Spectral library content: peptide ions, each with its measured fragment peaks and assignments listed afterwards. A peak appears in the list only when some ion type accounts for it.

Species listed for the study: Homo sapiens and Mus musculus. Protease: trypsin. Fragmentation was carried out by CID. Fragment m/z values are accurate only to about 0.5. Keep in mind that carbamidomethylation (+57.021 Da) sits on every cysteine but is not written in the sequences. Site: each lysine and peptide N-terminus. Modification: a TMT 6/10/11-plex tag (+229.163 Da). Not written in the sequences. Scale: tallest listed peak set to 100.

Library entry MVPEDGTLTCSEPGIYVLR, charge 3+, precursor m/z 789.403
288.28	5	y(2)
361.30	3	b(1)
387.33	8	y(3)
409.35	9	y(7)^2
460.23	35	b(2)
461.17	5	b(2) iso1
537.04	11	b(8)^2
550.29	49	y(4)
551.29	10	y(4) iso1
578.51	11	b(9)-18^2
587.50	37	b(9)^2
597.15	5	y(10)^2
647.89	9	y(11)^2
658.45	25	b(10)-18^2
667.28	3	b(10)^2
686.43	4	b(4)
720.56	5	y(6)
766.64	36	b(12)-18^2
775.46	13	b(12)^2
801.27	3	b(5)
817.46	100	y(7)
818.52	35	y(7) iso1
900.00	6	b(15)-18^2
909.30	54	b(15)^2
941.48	5	b(7)-18
946.52	7	y(8)
947.55	5	y(8) iso1
959.40	8	b(7)
960.45	5	b(7) iso1
990.51	11	b(16)^2
1033.58	13	y(9)
1034.49	7	y(9) iso1
1040.39	21	b(17)^2
1072.47	28	b(8)
1073.53	13	b(8) iso1
1096.81	13	b(18)^2
1173.67	10	b(9)
1174.57	5	b(9) iso1
1294.76	6	y(11)
1295.81	4	y(11) iso1
Certainty: confident

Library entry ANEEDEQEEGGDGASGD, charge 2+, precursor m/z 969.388
521.22	20	y(6)
617.24	26	y(8)-18
635.19	75	y(8)
673.27	24	b(4)
764.27	29	y(9)
788.23	15	b(5)
893.29	28	y(10)
894.17	18	y(10) iso1
917.39	41	b(6)
1045.33	58	b(7)
1174.57	66	b(8)
1265.41	11	y(13)
1303.82	100	b(9)
1417.77	9	b(11)
1532.74	18	b(12)
1660.89	38	b(14)
Certainty: confident